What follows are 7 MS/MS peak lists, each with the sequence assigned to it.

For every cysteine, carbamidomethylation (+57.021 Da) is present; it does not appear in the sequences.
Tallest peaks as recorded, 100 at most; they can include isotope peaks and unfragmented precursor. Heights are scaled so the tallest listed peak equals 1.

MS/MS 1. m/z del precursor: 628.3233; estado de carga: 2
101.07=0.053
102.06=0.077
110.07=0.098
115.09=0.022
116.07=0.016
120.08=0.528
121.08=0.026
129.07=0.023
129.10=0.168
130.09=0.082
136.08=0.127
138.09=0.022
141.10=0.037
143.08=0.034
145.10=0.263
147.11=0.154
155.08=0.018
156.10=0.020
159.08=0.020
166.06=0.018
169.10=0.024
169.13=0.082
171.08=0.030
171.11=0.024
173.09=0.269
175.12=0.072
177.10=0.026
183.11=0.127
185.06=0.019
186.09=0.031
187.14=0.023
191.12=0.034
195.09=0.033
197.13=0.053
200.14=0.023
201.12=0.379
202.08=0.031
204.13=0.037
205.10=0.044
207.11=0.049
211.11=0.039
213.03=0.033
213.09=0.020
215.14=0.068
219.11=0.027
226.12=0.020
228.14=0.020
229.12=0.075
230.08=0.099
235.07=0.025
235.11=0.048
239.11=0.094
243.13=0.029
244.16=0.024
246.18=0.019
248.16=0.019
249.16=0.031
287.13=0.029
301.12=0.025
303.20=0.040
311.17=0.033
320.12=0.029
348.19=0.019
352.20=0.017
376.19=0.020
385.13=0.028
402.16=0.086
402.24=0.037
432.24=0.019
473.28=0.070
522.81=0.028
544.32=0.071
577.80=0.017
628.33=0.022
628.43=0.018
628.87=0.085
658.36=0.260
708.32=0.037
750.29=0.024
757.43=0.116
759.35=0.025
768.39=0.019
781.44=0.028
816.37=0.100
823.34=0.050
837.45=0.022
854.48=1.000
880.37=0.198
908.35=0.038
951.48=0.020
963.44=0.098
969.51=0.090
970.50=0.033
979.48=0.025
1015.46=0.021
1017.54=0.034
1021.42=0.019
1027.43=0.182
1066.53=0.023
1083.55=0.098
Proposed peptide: TANDPVNAANLR (prob. 99%)
Chemical formula: C51H86N18O19; Theoretical neutral mass: 1254.6317 Da; Error: +0.3 ppm; Source protein: Collagen alpha-1(XXVIII) chain (col28a2a, F1QAB3); Residues the ladder does not order: N10-L11
Explained peaks: y8 (854.48) | b2 (173.09) | a2 (145.10) | y6 (658.36) | y7 (757.43) | y10 (1083.55) | y9 (969.51) | b4 (402.16) | y1 (175.12) | y5 (544.32) | y4 (473.28) | y3 (402.24) | PVN internal (311.17) | b3 (287.13) | b4-17 (385.13) | AND internal (301.12) | y10-17 (1066.53) | y8-17 (837.45) | b2-18 (155.08) | y11(2+) (577.80)

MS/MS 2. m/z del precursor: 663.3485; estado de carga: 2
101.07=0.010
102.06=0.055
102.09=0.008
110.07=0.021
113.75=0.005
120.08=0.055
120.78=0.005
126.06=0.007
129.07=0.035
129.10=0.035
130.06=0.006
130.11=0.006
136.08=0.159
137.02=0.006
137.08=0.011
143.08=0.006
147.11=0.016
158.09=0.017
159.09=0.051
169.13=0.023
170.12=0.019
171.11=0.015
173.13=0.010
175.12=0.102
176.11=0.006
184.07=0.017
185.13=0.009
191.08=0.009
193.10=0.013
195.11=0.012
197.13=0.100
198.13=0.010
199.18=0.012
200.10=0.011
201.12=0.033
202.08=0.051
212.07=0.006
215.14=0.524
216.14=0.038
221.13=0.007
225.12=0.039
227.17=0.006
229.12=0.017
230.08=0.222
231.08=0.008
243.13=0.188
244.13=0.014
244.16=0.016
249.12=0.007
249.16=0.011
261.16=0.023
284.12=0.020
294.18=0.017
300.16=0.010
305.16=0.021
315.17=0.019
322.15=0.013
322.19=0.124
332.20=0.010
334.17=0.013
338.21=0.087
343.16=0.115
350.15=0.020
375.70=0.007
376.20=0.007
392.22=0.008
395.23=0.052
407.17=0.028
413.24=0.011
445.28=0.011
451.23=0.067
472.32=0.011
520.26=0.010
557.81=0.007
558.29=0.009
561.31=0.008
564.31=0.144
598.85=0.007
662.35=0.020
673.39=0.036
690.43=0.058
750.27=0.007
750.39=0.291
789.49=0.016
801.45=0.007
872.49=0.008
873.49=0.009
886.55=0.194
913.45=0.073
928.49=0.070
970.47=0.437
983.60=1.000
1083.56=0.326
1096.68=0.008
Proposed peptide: EILGYWIEFR (prob. 99%)
Chemical formula: C65H92N14O16; Theoretical neutral mass: 1324.6816 Da; Error: +0.7 ppm; Source protein: Titin isoform X1 (ttn.2, A0AC58GHF7); Residues the ladder does not order: E1-I2
Explained peaks: a2 (215.14) | y7 (970.47) | y8 (1083.56) | y5 (750.39) | b2 (243.13) | Y immonium (136.08) | y4 (564.31) | y2 (322.19) | y1 (175.12) | b3-18 (338.21) | y6 (913.45) | y3 (451.23) | F immonium (120.08) | a1 (102.06) | b4-18 (395.23) | W immonium (159.09) | b2-18 (225.12) | a2 M+1 (216.14) | GYW internal (407.17) | y2-17 (305.16) | YW internal (350.15) | y1-17 (158.09) | LG internal (171.11) | b2 M+1 (244.13) | YW-28 internal (322.15) | LGY internal (334.17) | IL-28 internal (199.18) | Y immonium M+1 (137.08) | b4 (413.24) | b5-18 (558.29) | y5(2+) (375.70) | IL internal (227.17)

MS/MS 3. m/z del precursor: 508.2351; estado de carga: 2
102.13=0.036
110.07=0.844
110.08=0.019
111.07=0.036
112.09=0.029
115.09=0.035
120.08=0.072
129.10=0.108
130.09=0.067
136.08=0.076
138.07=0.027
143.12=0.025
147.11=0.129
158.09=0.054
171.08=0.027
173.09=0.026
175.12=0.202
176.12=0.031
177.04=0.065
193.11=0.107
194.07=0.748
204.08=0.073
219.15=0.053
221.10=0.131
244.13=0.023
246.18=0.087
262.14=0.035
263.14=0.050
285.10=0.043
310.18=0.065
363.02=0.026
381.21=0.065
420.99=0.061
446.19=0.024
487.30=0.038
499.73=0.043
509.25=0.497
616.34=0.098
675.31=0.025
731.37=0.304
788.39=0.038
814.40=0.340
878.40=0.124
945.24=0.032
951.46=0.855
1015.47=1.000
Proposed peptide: HM(ox)DEVVNR (prob. 99%)
Chemical formula: C40H66N14O15S; Theoretical neutral mass: 1014.4553 Da; Error: +0.4 ppm; Source protein: Dolichyl-diphosphooligosaccharide--protein glycosyltransferase subunit 1 (rpn1, Q8AYB9); Residues the ladder does not order: V5-N7
Explained peaks: H immonium (110.07) | y7-64 (814.40) | y6 (731.37) | y1 (175.12) | b2-64 (221.10) | y7 (878.40) | y5 (616.34) | y1-17 (158.09) | p-17(2+) (499.73) | b2 (285.10) | y4 (487.30) | H immonium M+1 (111.07) | y1 M+1 (176.12) | R-17 immonium (112.09)

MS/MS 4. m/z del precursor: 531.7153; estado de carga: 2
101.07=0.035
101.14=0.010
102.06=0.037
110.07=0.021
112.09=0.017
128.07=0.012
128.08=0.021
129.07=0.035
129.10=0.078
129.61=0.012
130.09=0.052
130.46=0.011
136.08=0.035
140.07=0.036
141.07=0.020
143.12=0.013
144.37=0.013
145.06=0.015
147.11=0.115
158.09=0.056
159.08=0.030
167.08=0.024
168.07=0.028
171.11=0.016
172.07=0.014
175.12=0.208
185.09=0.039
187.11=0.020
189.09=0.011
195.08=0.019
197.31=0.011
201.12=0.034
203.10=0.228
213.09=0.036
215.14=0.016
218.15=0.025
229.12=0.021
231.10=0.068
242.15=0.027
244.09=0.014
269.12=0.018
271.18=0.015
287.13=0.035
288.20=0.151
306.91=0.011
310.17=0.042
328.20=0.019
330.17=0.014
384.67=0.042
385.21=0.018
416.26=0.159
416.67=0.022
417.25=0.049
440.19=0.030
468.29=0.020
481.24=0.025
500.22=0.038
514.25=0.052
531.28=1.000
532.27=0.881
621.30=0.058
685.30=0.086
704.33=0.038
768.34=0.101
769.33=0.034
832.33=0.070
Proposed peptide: TEM(ox)GM(ox)GNYK (prob. 99%)
Chemical formula: C42H67N11O17S2; Theoretical neutral mass: 1061.4158 Da; Error: +0.2 ppm; Source protein: Crystallin, beta B1,-like 2 (crybb1l2, A7E2K5); Residues the ladder does not order: T1-E2, G4-M5, G6-N7
Explained peaks: a2 (203.10) | y1 (147.11) | y7-64 (768.34) | y6 (685.30) | y1-18 (129.10) | y7 (832.33) | b2 (231.10) | y6-64 (621.30) | y1-17 (130.09) | y7-64(2+) (384.67) | y2 (310.17) | E immonium (102.06) | b2-18 (213.09) | Y immonium (136.08) | y4 (481.24) | y7(2+) (416.67)

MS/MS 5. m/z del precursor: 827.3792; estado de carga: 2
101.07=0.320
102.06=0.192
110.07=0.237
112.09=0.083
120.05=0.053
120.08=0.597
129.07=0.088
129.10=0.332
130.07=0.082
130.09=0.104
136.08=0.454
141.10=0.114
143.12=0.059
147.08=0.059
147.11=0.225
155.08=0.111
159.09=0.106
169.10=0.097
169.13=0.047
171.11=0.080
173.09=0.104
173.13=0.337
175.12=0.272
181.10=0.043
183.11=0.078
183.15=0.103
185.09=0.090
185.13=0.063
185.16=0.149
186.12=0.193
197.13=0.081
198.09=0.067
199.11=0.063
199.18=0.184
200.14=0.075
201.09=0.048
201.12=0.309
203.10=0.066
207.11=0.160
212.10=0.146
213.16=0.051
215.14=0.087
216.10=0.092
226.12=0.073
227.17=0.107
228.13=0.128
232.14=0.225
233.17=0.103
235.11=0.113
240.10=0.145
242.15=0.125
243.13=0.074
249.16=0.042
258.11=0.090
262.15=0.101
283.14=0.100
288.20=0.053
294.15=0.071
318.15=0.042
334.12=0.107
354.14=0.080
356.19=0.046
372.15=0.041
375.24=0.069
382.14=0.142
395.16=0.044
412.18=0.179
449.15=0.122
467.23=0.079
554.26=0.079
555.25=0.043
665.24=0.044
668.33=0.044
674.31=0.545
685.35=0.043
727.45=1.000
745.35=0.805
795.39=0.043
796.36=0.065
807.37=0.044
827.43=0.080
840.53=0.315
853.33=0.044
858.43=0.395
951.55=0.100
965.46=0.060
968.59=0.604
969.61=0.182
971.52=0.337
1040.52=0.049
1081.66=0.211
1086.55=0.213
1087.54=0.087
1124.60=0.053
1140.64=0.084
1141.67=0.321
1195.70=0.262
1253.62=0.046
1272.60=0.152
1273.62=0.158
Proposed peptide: SFM(ox)WDLIAPTEDGR (prob. 99%)
Chemical formula: C73H108N18O24S; Theoretical neutral mass: 1652.7505 Da; Error: -4.0 ppm; Source protein: Chromodomain-helicase-DNA-binding protein 9 isoform X1 (chd9, A0A8M2BGA5); Residues the ladder does not order: S1-F2, P9-D12
Explained peaks: y7 (745.35) | F immonium (120.08) | y6 (674.31) | y8 (858.43) | y9 (971.52) | y1 (175.12) | y2 (232.14) | y10 (1086.55) | E immonium (102.06) | a2 (207.11) | b3 (382.14) | M(ox)WD internal (449.15) | b2 (235.11) | W immonium (159.09) | R-17 immonium (112.09) | b5-18 (665.24) | p-64(2+) (795.39) | b3-64 (318.15)

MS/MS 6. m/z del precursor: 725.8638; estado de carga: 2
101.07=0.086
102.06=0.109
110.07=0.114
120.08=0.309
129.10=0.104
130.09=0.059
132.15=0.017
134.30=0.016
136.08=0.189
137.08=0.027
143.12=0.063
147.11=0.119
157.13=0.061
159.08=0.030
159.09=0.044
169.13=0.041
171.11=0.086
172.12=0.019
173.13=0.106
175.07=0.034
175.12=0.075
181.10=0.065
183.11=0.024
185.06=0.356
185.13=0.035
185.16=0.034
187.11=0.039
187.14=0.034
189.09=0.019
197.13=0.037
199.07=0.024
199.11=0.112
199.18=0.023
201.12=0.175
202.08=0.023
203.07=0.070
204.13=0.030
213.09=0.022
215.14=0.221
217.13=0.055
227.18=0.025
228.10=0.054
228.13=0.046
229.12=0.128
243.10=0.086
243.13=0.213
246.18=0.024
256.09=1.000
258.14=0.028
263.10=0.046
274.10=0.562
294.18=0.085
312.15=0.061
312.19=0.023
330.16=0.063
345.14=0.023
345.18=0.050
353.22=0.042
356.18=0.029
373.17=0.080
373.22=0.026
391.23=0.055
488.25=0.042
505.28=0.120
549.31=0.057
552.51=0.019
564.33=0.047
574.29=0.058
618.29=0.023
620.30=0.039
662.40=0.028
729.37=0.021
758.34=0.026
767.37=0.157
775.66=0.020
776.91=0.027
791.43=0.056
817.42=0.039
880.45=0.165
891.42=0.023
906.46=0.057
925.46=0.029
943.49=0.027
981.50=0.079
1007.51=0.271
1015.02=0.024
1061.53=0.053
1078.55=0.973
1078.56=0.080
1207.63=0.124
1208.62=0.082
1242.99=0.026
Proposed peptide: DSAVPTIFDNPFK (prob. 99%)
Chemical formula: C67H99N15O21; Theoretical neutral mass: 1449.7140 Da; Error: -0.7 ppm; Source protein: Prkrir protein (thap12a, Q803J5); Residues the ladder does not order: D1-S2
Explained peaks: b3-18 (256.09) | b3 (274.10) | b2-18 (185.06) | F immonium (120.08) | TI internal (215.14) | y7 (880.45) | y6 (767.37) | y4 (505.28) | y1 (147.11) | PT internal (199.11) | y1-18 (129.10) | AV internal (171.11) | y2 (294.18) | b4 (373.17) | y9 (1078.56) | y8 (981.50) | b2 (203.07) | PT-18 internal (181.10) | AV-28 internal (143.12) | y1-17 (130.09) | PTIFD internal (574.29) | y3 (391.23) | y9-17 (1061.53) | a4 (345.18) | FD internal (263.10) | y4-17 (488.25) | VP-28 internal (169.13) | y5 (620.30) | VP internal (197.13) | TI-28 internal (187.14) | a2 (175.07) | SA internal (159.08) | SAV internal (258.14) | PTI internal (312.19) | AV internal M+1 (172.12)

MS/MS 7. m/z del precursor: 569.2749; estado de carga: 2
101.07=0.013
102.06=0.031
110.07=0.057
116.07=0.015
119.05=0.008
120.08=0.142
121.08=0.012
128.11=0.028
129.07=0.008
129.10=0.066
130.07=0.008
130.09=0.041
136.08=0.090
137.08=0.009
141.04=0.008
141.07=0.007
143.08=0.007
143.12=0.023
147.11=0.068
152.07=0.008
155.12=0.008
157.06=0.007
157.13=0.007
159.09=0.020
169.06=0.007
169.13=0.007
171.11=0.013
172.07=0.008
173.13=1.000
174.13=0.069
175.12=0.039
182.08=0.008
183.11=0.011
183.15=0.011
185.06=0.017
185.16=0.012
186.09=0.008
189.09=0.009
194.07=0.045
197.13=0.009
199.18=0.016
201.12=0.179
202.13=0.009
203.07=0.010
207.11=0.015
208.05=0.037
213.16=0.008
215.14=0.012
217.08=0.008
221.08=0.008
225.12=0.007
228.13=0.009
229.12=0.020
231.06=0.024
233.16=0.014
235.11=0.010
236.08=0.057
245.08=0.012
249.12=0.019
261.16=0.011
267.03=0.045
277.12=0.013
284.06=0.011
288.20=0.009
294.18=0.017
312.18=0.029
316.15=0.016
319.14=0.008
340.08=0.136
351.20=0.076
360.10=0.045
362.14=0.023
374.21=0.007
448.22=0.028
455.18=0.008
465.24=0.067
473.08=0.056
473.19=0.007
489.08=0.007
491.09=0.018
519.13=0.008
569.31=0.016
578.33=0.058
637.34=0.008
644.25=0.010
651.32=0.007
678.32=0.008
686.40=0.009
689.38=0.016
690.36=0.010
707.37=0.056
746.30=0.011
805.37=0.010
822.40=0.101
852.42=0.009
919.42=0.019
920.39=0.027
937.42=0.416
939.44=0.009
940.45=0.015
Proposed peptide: SLDDELNGFK (prob. 99%)
Chemical formula: C49H76N12O19; Theoretical neutral mass: 1136.5350 Da; Error: +0.2 ppm; Source protein: Septin (septin6, A0A8M2BKJ6); Residues the ladder does not order: S1-L2
Explained peaks: a2 (173.13) | y8 (937.42) | b2 (201.12) | F immonium (120.08) | y7 (822.40) | y3 (351.20) | a2 M+1 (174.13) | y1 (147.11) | y4 (465.24) | y1-18 (129.10) | y5 (578.33) | y6 (707.37) | DDE internal (360.10) | y1-17 (130.09) | E immonium (102.06) | y4-17 (448.22) | y8-17 (920.39) | DD internal (231.06) | LD internal (229.12) | y8-18 (919.42) | y2 (294.18) | b3 (316.15) | DE internal (245.08) | F immonium M+1 (121.08) | b2-18 (183.11) | y7-17 (805.37) | DD-28 internal (203.07) | LN internal (228.13) | b2 M+1 (202.13) | NGF internal (319.14) | NG internal (172.07) | DE-28 internal (217.08) | LDDE internal (473.19)

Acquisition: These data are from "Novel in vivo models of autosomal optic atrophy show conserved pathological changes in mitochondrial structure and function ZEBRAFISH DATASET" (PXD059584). The sample originates from Danio rerio. Proteins were subjected to digestion with trypsin. Spectra were acquired on Q Exactive. Fragment peaks have been charge-reduced to 1+ wherever their charge could be determined.